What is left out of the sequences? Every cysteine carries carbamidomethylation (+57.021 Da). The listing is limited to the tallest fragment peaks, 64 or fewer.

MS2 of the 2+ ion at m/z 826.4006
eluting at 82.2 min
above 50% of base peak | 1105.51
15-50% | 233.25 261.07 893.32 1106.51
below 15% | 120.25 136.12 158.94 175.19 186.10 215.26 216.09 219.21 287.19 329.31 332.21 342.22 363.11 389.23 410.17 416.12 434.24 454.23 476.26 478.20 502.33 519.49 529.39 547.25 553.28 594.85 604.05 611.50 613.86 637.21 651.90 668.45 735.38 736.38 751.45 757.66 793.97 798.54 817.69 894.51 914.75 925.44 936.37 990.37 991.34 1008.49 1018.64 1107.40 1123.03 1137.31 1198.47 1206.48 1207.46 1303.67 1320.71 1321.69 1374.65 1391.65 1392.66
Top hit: IFANTPDSACVLGMR
Est. probability: 99%
Mods: only the fixed ones
Molecular formula: C70H114N20O22S2
Calculated mass: 1650.7858 Da
Precursor mass error: +0.5 ppm
Intensity explained: 68%
Cleavages seen: 10 of 14
Measured neutral mass: 1650.787 Da
Order not shown by the fragments: I1-F2, S8-A9, C10-V11, G13-M14
Annotation: y10 (1105.51), y10 isotope (1106.51), b2 (261.07), a2 (233.25), y8 (893.32), y13 (1391.65), y11 (1206.48), y6 (735.38), p-H2O++ (817.69), y3 (363.11), y11-H2O++ (594.85), y10++ (553.28), y12-H2O++ (651.90), y12 (1320.71), b5 (547.25), y13 isotope (1392.66), y9 (1008.49), y11 isotope (1207.46), y1 (175.19), y9-NH3 (991.34), b3 (332.21), y12-NH3 (1303.67), y4 (476.26), y8 isotope (894.51), imm(F) (120.25), b5-H2O (529.39), y6 isotope (736.38), y9-H2O (990.37), y13-NH3 (1374.65)

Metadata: Source organism: Danio rerio. Sample conditions: material: extracellular vesicles. Digestion of the proteins employed trypsin. Spectra were acquired by HCD fragmentation; the instrument was LTQ Orbitrap. Fragment tolerance: 0.5 m/z.